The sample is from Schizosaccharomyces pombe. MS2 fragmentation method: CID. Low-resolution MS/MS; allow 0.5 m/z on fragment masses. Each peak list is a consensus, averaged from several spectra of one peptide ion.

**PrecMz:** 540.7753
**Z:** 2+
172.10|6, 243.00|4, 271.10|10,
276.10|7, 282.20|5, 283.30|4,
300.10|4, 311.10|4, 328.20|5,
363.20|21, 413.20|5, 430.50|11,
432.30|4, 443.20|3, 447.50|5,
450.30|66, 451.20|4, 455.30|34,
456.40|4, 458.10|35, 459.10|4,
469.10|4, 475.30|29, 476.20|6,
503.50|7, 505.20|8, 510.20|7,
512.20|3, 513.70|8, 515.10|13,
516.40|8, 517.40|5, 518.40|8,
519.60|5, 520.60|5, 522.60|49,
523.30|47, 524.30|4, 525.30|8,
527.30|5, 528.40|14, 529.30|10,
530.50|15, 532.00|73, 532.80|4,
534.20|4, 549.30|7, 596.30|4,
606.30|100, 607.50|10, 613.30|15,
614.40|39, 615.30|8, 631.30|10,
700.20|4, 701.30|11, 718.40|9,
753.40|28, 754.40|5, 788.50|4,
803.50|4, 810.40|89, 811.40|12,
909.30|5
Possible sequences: {"GNVGFGVSSTR": "high, 99%"}
Calculated mass: 1079.5360 Da; Share of listed intensity explained: 58%; Bonds covered: 8 of 10; Protein: Putative nicotinamide mononucleotide adenylyltransferase (SPAC694.03, Q9P7T7); Order not fixed by the main ion series: G1-N2, T10-R11
Labelled peaks: 276.10 -> y2, 363.20 -> y3, 450.30 -> y4, 549.30 -> y5, 606.30 -> y6, 753.40 -> y7, 810.40 -> y8, 455.30 -> y9²⁺, 172.10 -> b2, 271.10 -> b3, 328.20 -> b4, 475.30 -> b5, 631.30 -> b7, 718.40 -> b8, 432.30 -> y4-H2O, 311.10 -> b4-NH3, 613.30 -> b7-H2O, 701.30 -> b8-NH3, 300.10 -> a4, 532.00 -> precursor-H2O²⁺, 451.20 -> y4 M+1, 476.20 -> b5 M+1, 754.40 -> y7 M+1, 811.40 -> y8 M+1